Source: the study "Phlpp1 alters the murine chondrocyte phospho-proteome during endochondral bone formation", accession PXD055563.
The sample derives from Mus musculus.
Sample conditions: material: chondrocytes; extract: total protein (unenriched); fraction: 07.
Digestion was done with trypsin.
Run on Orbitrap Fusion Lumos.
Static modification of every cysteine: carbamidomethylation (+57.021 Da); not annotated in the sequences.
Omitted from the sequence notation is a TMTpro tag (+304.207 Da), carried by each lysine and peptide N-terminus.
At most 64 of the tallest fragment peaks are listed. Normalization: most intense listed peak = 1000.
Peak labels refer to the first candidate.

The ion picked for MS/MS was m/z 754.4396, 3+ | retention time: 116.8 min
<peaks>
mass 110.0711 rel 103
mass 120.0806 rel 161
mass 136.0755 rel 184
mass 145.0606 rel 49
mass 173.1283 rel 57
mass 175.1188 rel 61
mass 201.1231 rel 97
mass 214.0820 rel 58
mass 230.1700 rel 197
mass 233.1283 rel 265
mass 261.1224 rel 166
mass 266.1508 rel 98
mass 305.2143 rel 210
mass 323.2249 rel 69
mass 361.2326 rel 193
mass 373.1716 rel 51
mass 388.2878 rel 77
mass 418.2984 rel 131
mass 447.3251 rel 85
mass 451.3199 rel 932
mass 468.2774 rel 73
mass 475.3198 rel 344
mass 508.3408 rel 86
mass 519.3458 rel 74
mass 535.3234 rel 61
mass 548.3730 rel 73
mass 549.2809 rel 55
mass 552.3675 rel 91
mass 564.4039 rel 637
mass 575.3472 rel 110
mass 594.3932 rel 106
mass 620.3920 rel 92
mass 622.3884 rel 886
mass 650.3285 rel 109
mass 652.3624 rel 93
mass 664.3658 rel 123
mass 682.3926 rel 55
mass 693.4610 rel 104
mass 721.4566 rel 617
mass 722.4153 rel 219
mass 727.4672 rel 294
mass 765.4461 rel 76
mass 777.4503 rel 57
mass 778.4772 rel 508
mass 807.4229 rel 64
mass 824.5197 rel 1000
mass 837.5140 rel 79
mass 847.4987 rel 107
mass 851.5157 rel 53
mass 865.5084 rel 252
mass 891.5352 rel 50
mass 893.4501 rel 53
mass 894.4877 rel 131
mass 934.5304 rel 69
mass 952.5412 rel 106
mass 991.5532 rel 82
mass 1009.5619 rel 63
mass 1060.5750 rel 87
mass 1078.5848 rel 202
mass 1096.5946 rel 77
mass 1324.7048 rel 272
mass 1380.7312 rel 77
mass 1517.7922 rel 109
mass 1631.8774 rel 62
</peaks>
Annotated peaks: {"120.08": "imm(F)", "136.08": "imm(Y)", "145.06": "internal GS", "173.13": "internal SL-28", "201.12": "internal SL", "233.13": "internal PY-28", "261.12": "internal PY", "305.21": "intact tag", "373.17": "internal GSLD", "447.33": "a2", "451.32": "y1", "475.32": "b2", "564.40": "y2", "594.39": "a3", "622.39": "b3", "693.46": "a4", "721.46": "b4", "727.47": "y3", "778.48": "b5", "824.52": "y4", "837.51": "a6", "847.50": "b6-18", "865.51": "b6", "934.53": "b7-18", "952.54": "b7", "991.55": "b8-18", "1009.56": "b8", "1078.58": "b9-18", "1096.59": "b9", "1324.70": "b11"}
Candidates:
* GLFVGSSGSLDLPYLK (very strong, 99%)
PTMs: only the fixed ones
Theoretical neutral mass: 2260.2964 Da
Intensity explained: 72%
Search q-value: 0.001
Neutral mass: 2260.297 Da
Peptide ends: one end was not made by the enzyme
Order taken from the database: G1-L2, L10-D11